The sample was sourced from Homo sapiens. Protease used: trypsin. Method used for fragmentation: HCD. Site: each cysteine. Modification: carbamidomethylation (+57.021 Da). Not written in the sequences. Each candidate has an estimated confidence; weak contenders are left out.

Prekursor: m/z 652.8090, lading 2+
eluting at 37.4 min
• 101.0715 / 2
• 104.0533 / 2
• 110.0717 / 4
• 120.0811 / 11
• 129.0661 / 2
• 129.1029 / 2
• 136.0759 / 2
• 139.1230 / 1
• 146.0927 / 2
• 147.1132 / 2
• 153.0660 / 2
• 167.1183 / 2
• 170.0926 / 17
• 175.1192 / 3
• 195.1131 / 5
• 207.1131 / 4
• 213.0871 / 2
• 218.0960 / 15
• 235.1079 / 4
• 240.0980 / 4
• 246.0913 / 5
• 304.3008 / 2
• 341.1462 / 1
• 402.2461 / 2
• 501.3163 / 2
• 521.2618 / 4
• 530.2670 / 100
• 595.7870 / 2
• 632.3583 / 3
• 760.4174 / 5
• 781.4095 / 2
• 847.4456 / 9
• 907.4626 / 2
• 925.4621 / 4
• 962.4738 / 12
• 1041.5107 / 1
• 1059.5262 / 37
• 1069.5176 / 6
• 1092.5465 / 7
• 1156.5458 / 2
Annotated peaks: 101.0715 [Imm-Q] | 104.0533 [Imm-M] | 175.1192 [y1+] | 213.0871 [internal PN(+0.98)] | 218.0960 [a2+] | 246.0913 [b2+] | 402.2461 [y3+] | 501.3163 [y4+] | 521.2618 [y9-H2O++] | 530.2670 [y9++] | 595.7870 [y10++] | 632.3583 [y5+] | 760.4174 [y6+] | 847.4456 [y7+] | 962.4738 [y8+] | 1041.5107 [y9-H2O+] | 1059.5262 [y9+]
Candidate sequences:
- NMPN(+0.98)SQMVNIR (0.99)
Modifications: deamidation on N4
Chemical formula: C52H89N17O18S2
Theoretical neutral mass: 1303.6013 Da
Mass error: +1.7 ppm
Bonds covered: 9 of 10
Measured neutral mass: 1303.603 Da
Order taken from the database: N9-I10